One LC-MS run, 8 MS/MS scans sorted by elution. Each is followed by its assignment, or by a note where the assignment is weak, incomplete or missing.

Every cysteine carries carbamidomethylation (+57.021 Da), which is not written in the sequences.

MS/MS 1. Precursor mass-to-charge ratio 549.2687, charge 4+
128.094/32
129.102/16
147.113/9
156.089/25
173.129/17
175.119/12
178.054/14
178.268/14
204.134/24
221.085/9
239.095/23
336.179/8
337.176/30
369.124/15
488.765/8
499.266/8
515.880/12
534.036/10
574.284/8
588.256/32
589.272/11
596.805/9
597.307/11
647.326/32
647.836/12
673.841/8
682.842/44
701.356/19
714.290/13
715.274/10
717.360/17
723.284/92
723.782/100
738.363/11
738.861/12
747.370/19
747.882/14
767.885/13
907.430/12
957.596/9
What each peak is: 147.113: y1 +K, 488.765: y8^2, 596.805: y10^2 +SE, 647.326: y11^2 +T, 682.842: y12^2 +A, 747.370: y13^2 +E, 588.256: b5, 701.356: b6 +L, 129.102: y1-H2O, 673.841: y12-H2O^2, 738.363: y13-H2O^2, 738.861: y13-NH3^2, 597.307: y10^2 isotope
Sequence: NKTEDLEATSEHFKTTSQK
Conf.: fairly confident, 90%
Could also be: n/a
Modifications: none; Share of listed intensity explained: 29%; Organism: Mus musculus

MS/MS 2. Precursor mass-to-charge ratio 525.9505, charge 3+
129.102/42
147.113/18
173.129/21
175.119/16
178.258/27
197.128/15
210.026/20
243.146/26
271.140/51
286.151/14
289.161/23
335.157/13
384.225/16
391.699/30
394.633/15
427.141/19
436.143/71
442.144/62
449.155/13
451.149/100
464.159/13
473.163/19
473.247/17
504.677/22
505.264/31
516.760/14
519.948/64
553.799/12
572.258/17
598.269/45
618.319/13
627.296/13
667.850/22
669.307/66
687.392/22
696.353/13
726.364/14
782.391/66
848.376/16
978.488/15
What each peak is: 147.113: y1 +K, 696.353: y6, 978.488: y9 +GPQ, 553.799: y10^2 +K, 618.319: y11^2 +E, 667.850: y12^2 +V, 129.102: y1-H2O, 519.948: p-H2O^3
Sequence: QLVEKGPQYGTVEK
Conf.: fairly confident, 90%
Could also be: n/a
Modifications: none; Share of listed intensity explained: 18%; Organism: Mus musculus

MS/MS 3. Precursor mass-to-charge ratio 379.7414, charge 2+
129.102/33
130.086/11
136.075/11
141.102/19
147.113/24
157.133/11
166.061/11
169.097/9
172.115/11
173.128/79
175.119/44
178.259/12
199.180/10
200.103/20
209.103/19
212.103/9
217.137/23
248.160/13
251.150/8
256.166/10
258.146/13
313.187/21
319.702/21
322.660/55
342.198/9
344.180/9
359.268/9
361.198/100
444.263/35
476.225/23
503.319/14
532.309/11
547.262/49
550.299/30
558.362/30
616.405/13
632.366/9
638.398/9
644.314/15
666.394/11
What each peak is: 147.113: y1 +K, 248.160: y2 +T, 503.319: y5 +AAL, 616.405: y6 +L, 256.166: b3 +AAL, 129.102: y1-H2O, 130.086: y1-NH3
Sequence: AALAALTK
Conf.: fairly confident, 90%
Could also be: n/a
Modifications: none; Share of listed intensity explained: 13%; Organism: Mus musculus
Likely interfering peptide: GGPADWR (2+, m/z 379.68): 175.119: y1, 212.103: b3, 361.198: y2, 476.225: y3, 547.262: y4, 644.314: y5

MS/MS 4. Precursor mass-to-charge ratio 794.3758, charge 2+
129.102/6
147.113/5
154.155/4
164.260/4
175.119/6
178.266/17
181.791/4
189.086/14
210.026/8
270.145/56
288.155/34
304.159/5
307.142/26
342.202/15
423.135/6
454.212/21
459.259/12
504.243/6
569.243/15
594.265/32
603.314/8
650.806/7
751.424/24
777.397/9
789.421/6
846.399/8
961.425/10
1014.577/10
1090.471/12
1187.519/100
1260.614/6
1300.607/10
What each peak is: 175.119: y1 +R, 304.159: y2 +E, 504.243: y4 +AE, 603.314: y5 +V, 846.399: y7 +QD, 961.425: y8 +D, 1090.471: y9 +E, 1187.519: y10 +P, 594.265: y10^2, 1300.607: y11 +L, 650.806: y11^2, 189.086: b2 +TS, 288.155: b3 +V, 270.145: b3-H2O
Sequence: TSVLPEDQDVAEER
Conf.: confident, 99%
Could also be: n/a
Modifications: none; Share of listed intensity explained: 61%; Organism: Mus musculus

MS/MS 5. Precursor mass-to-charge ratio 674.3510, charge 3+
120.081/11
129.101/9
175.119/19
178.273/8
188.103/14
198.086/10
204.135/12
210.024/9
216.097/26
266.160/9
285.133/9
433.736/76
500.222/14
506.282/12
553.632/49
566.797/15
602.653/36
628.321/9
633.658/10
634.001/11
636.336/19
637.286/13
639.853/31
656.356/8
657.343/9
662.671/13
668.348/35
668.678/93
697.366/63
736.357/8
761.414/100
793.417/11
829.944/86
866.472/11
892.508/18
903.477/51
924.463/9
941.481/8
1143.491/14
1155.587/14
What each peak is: 175.119: y1 +R, 866.472: y6, 433.736: y6^2, 639.853: y10^2, 697.366: y11^2 +D, 761.414: y12^2 +K, 829.944: y13^2 +H, 553.632: y13^3, 903.477: y14^2 +F, 602.653: y14^3, 636.336: y15^3 +T, 216.097: b2 +NT, 500.222: b4 +FH, 628.321: b5 +K, 941.481: b8 +DVV, 1155.587: b10 +VD, 637.286: y4-NH3, 736.357: y5-NH3, 198.086: b2-H2O, 924.463: b8-NH3, 188.103: a2, 668.348: p-H2O^3, 668.678: p-NH3^3, 266.160: int. HK, 285.133: int. FH, 120.081: immonium F
Sequence: NTFHKDVVVDLVCYRR
Conf.: confident, 99%
Could also be: n/a
Modifications: only the fixed ones; Share of listed intensity explained: 84%; Organism: Mus musculus

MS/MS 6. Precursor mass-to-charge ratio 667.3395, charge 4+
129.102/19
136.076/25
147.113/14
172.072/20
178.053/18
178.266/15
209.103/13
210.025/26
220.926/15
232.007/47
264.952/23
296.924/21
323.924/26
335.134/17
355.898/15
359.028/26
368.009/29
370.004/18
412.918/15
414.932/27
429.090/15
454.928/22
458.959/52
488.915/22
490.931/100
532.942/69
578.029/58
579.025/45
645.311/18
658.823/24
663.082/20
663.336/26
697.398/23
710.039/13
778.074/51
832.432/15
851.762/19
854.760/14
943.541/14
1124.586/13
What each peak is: 147.113: y1 +K, 697.398: y6, 943.541: y8 +FV, 710.039: y18^3, 778.074: y20^3 +GF, 832.432: y21^3 +Y, 172.072: b2 +NG, 335.134: b3 +Y, 129.102: y1-H2O, 663.082: p-NH3^4, 136.076: immonium Y, 663.336: p-NH3^4 isotope
Sequence: NGYGFINRNDTKEDVFVHQTAIK
Conf.: fairly confident, 90%
Could also be: n/a
Modifications: none; Share of listed intensity explained: 24%

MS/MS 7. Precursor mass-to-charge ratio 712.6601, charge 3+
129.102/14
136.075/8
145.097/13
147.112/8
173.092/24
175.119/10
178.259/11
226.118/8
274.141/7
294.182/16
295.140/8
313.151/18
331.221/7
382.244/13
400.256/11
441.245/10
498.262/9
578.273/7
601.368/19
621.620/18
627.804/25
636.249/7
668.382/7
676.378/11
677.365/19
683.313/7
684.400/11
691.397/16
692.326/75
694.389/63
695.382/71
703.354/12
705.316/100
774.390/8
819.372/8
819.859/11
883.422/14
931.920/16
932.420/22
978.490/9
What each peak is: 147.112: y1 +K, 294.182: y2 +F, 883.422: y7, 819.372: y13^2, 931.920: y15^2 +PQ, 621.620: y15^3, 173.092: b2 +TA, 274.141: b3 +T, 129.102: y1-H2O, 145.097: a2, 136.075: immonium Y, 932.420: y15^2 isotope
Sequence: TATPQNFSNYESMKQDFK
Conf.: fairly confident, 90%
Could also be: n/a
Modifications: none; Share of listed intensity explained: 22%; Organism: Mus musculus

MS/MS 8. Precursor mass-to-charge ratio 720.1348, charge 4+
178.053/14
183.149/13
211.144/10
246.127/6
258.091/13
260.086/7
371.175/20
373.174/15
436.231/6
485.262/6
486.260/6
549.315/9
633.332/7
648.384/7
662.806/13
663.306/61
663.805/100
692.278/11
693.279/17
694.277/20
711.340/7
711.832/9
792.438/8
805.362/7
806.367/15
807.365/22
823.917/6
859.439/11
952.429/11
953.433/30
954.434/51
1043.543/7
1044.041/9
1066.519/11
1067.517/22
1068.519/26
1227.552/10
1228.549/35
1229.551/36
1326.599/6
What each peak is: 823.917: y14^2, 859.439: y15^2 +A, 1043.543: y19^2, 436.231: b4, 549.315: b5 +L, 648.384: b6 +V, 792.438: b8 +GS, 1044.041: y19^2 isotope
Sequence: HANLLVGSPSALADQTTEQQLLEASKR
Conf.: tentative, 60%
Could also be: n/a

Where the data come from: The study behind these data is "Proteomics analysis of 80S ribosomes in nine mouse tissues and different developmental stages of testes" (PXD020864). Origin (species): Mus musculus. Sample conditions: material: kidney; time: adult; extract: 80S ribosome (monosome) proteins. Protein cleavage by trypsin. Note that the data were acquired on Orbitrap Fusion Lumos with HCD fragmentation.